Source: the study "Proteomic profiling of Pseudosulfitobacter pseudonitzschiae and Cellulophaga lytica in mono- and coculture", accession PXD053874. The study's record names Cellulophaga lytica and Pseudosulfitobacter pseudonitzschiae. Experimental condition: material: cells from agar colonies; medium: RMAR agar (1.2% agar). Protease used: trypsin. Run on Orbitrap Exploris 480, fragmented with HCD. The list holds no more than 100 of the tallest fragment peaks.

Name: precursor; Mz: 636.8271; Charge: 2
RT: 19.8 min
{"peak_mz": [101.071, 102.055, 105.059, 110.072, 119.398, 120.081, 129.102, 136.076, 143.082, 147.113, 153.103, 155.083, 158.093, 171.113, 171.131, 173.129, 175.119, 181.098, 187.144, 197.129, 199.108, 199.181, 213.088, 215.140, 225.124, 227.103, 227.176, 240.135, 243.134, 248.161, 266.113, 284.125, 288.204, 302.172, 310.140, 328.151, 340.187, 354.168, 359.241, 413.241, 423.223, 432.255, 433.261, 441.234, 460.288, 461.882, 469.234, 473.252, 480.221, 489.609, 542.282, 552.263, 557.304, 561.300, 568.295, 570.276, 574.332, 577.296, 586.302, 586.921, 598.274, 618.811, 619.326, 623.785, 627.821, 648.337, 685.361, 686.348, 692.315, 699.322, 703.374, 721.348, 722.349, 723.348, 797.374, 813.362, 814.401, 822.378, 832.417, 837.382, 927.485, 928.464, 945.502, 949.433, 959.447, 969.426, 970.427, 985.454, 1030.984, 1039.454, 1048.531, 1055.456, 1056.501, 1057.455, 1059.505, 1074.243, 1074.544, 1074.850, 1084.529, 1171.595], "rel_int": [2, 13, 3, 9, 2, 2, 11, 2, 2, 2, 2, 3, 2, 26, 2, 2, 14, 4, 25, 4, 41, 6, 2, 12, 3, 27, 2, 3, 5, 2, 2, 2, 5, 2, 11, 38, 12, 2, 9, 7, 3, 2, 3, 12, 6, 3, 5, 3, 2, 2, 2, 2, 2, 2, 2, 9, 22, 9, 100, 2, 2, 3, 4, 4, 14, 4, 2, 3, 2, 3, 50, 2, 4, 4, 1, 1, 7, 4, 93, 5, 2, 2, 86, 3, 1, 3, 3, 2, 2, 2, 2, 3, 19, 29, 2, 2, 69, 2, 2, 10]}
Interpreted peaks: 586.302 (y10 2+), 832.417 (y7), 945.502 (y8), 1074.544 (y9), 703.374 (y6), 199.108 (b2), 328.151 (b3), 227.103 (internal-PE), 171.113 (a2), 574.332 (y5), 627.821 (p-H2O 2+), 175.119 (y1), 102.055 (Imm-E), 441.234 (b4), 215.140 (internal-EL-CO), 340.187 (internal-PEL), 310.140 (b3-H2O), 1171.595 (y10), 577.296 (y10-H2O 2+), 570.276 (b5), 359.241 (y3), 814.401 (y7-H2O), 413.241 (a4), 460.288 (y4), 243.134 (internal-EL), 288.204 (y2), 181.098 (b2-H2O), 423.223 (b4-H2O), 225.124 (internal-EL-H2O), 686.348 (y6-NH3), 699.322 (b6), 473.252 (y8 2+), 685.361 (y6-H2O), 927.485 (y8-H2O), 552.263 (b5-H2O), 542.282 (a5), 598.274 (internal-PELEE), 557.304 (y5-NH3), 158.093 (y1-NH3), 985.454 (b9), 813.362 (b7)
Top candidate: TPELEENTAIR
Posterior probability: 99%
Alternatives: none found
Calculated mass: 1271.6357 Da
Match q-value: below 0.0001
Source protein: GTP cyclohydrolase (Celly_2723, F0RAH7)
Location: 341-351
Precursor neutral mass: 1271.640 Da
Order not fixed by the main ion series: none